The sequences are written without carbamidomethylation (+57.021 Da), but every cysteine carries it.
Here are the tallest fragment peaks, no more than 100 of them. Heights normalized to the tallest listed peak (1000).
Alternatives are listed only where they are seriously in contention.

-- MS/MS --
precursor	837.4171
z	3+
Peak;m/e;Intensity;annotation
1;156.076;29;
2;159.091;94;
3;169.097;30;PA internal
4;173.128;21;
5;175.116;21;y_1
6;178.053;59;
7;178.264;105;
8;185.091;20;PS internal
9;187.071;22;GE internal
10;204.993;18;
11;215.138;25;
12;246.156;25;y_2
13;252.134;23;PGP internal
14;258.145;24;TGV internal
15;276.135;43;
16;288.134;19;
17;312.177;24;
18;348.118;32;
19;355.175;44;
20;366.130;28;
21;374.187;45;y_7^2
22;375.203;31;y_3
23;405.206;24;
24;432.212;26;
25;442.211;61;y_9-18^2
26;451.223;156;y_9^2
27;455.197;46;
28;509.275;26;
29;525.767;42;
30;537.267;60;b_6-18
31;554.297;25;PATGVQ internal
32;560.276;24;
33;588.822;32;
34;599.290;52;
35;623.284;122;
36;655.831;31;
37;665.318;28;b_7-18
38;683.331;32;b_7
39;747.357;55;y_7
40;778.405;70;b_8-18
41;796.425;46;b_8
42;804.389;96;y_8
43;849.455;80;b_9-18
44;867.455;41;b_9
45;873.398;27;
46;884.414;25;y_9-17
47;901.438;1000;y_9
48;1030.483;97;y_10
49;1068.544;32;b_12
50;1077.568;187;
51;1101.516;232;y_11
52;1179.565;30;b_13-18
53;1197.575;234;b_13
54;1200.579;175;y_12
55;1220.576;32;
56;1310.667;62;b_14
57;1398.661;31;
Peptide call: EPATGVQLAGSGELVAEPGPSSTEAR - 99%
Modified residues: none
Molecular formula: C105H172N30O41
Backbone bonds with an ion: 14 of 25
Protein's organism: Mus musculus
Precursor neutral mass: 2509.229 Da
Order taken from the database: E1-Q7, G10-G12, P20-T23

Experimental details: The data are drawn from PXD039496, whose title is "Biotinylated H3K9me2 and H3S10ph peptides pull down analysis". Organism(s): Mus musculus. Recorded for this sample: strain: EGFP-SSC cell line; material: spermatogonial stem cell lysate; treatment: H3K9me2 peptide bait; time: 48 h differentiation co-culture; extract: biotin-streptavidin peptide pull-down, on-bead digest. The proteins underwent trypsin digestion. Acquisition was done on Orbitrap Fusion Lumos. The peak lists were processed by MaxQuant, which moves fragments of known charge to their 1+ m/z.